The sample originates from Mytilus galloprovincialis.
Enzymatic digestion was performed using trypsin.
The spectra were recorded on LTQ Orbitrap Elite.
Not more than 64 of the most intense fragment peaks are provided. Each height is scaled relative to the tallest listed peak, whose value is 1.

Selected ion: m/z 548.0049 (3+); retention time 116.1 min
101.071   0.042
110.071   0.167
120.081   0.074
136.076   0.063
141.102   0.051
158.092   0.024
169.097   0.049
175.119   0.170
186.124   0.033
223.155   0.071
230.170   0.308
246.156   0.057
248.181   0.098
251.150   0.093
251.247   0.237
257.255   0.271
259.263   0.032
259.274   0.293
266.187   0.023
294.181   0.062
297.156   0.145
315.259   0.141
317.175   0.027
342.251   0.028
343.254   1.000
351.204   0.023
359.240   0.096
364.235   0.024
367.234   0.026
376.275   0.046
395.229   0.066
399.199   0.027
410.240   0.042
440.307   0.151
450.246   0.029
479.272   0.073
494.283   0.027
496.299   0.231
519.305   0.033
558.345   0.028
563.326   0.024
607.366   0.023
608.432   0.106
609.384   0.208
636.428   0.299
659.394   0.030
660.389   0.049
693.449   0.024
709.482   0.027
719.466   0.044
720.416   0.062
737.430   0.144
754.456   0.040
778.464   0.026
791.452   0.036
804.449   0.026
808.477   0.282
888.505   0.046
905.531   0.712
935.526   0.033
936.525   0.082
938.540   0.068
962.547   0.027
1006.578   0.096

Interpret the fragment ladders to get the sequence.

The precursor ion (m/z 548.0049, charge 3+) has a neutral mass of 1640.993 Da.

y series (read from the C-terminus; start 19.018, water plus a proton):
y1 175.119: +156.101 = R
y2 246.156: +71.037 = A
y3 359.240: +113.084 = L/I
y4 496.299: +137.059 = H
y5 609.384: +113.085 = L/I
y7 808.477: +199.093 = possibly A + Q
y8 905.531: +97.054 = P
y9 1006.578: +101.047 = T
Final y -> MH+: 635.42 = unidentified residues

b ions in order from the N-terminus, measured from a proton (1.007):
b1 343.254: +342.247 = L/I with the terminal +229.16
b2 440.307: +97.053 = P
b4 636.428: +196.121 = possibly P + V

Combined: (+229.16)-LP[196.121 Da]TP[199.093 Da]LHLAR. These steps give only the mass of each gap. L = Leu or Ile.

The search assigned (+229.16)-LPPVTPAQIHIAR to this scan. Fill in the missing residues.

PV accounts for the 196.121 gap (calc. 196.121).
AQ accounts for the 199.093 gap (calc. 199.096).
Whole peptide: calculated 1640.993 Da, measured 1640.993.

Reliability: 0.99
Ion assignments:
101.07	imm Q
110.07	imm H
141.10	int PA-CO
158.09	y1-NH3
169.10	int PA
175.12	y1
223.16	int IH-CO
230.17	cleaved tag
246.16	y2
251.15	int IH
294.18	int PPV
297.16	int PAQ
315.26	a1
343.25	b1
359.24	y3
364.24	int IHI
395.23	int PPVT
410.24	int PAQI
440.31	b2
450.25	int AQIH
479.27	y4-NH3
496.30	y4
608.43	a4
609.38	y5
636.43	b4
719.47	b5-H2O
720.42	y6-NH3
791.45	y7-NH3
808.48	y7
888.51	y8-NH3
905.53	y8
1006.58	y9